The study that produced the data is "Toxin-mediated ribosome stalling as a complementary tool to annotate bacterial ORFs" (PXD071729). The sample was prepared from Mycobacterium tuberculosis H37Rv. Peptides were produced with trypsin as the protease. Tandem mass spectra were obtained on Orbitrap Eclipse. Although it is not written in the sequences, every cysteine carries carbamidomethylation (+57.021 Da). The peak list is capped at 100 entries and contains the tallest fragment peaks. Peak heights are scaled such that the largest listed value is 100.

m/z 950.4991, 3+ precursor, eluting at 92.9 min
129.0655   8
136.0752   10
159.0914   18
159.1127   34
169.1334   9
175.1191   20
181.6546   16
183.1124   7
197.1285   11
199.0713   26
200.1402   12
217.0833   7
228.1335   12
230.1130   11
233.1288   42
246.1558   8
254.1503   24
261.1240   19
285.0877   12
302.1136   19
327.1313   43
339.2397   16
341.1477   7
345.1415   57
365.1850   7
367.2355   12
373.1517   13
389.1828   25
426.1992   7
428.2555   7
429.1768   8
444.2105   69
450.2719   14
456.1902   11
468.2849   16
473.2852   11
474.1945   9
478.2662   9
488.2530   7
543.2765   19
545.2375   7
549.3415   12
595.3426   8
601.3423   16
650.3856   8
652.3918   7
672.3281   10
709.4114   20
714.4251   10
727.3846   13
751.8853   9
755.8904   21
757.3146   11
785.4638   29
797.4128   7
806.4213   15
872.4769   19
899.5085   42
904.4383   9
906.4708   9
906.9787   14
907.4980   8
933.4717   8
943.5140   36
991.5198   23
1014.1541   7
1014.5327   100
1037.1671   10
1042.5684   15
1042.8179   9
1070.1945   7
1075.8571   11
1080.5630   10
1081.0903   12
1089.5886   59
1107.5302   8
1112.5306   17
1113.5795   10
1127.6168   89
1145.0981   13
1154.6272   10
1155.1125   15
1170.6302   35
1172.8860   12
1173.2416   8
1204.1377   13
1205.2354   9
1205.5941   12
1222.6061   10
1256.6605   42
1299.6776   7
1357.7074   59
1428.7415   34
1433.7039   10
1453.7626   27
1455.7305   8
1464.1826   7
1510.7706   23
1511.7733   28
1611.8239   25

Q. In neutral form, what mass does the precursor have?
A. From (m/z − 1.00728) × 3 we get 2848.475 Da.

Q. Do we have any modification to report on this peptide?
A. No modifications to list.

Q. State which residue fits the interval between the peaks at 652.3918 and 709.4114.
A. Gap: 57.0196 | Match: glycine (G) | Residue mass: 57.0215

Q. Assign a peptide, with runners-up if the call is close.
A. DTQVVEPVGITVTGPGEGAVAYGHLQVR, very strong

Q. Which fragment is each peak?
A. 175.1191 is y1+ | 652.3918 is y5+ | 709.4114 is y6+ | 872.4769 is y7+ | 943.5140 is y8+ | 1042.5684 is y9+ | 1170.6302 is y11+ | 1299.6776 is y12+ | 1453.7626 is y14+ | 727.3846 is y14++ | 1510.7706 is y15+ | 755.8904 is y15++ | 1611.8239 is y16+ | 806.4213 is y16++ | 906.4708 is y18++ | 991.5198 is y20++ | 1089.5886 is y22++ | 217.0833 is b2+ | 345.1415 is b3+ | 444.2105 is b4+ | 543.2765 is b5+ | 672.3281 is b6+ | 797.4128 is y16-H2O++ | 1080.5630 is y22-H2O++ | 1081.0903 is y22-NH3++ | 1145.0981 is y23-H2O++ | 199.0713 is b2-H2O+ | 327.1313 is b3-H2O+ | 426.1992 is b4-H2O+ | 228.1335 is int(GAV) | 254.1503 is int(PVG) | 341.1477 is int(GPGE) | 367.2355 is int(PVGI) | 468.2849 is int(PVGIT) | 136.0752 is imm. Y | 906.9787 is y18++ isotope | 1511.7733 is y15+ isotope

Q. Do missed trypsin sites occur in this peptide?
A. Zero.

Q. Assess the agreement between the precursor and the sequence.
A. The expected m/z is 950.4979, making the error +1.2 ppm.